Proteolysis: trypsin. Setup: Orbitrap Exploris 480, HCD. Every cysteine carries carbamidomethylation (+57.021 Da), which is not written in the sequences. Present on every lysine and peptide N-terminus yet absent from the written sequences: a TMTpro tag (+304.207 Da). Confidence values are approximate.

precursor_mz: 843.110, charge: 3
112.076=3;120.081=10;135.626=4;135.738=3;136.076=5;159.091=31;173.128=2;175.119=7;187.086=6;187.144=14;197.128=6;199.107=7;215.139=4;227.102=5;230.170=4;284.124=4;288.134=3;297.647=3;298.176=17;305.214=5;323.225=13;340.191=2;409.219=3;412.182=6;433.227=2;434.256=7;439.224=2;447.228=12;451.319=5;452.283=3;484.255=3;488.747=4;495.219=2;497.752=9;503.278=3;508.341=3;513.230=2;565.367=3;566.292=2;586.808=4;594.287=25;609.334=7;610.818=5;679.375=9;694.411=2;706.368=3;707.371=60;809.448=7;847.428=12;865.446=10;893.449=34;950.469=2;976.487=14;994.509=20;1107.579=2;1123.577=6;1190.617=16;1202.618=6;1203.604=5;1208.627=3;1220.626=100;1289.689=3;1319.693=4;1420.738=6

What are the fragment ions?
m/z 120.081: immonium F
m/z 159.091: immonium W
m/z 175.119: y1
m/z 187.144: TI-CO internal
m/z 197.128: VP internal
m/z 199.107: PE-CO internal
m/z 215.139: TI internal
m/z 227.102: PE internal
m/z 284.124: PEG internal
m/z 288.134: WT internal
m/z 298.176: TVP internal
m/z 305.214: tag ion
m/z 409.219: y3
m/z 412.182: PEGQ internal
m/z 434.256: b1
m/z 513.230: PEGQT internal
m/z 566.292: a2
m/z 594.287: b2
m/z 609.334: y5
m/z 610.818: y11++
m/z 679.375: a3
m/z 707.371: b3
m/z 809.448: y7
m/z 893.449: b4
m/z 976.487: b5-H2O
m/z 1107.579: b6
m/z 1123.577: y10
m/z 1190.617: b7-H2O
m/z 1202.618: y11-H2O
m/z 1203.604: y11-NH3
m/z 1208.627: b7
m/z 1220.626: y11
m/z 1289.689: b8-H2O
m/z 1319.693: y12
m/z 1420.738: y13

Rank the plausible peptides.
- ECIWTITVPEGQTVSLSFR: 99%

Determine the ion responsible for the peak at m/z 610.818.
mz=610.818; ion=y11++; description=the last 11 residues (PEGQTVSLSFR), charge 2+

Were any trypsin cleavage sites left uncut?
None.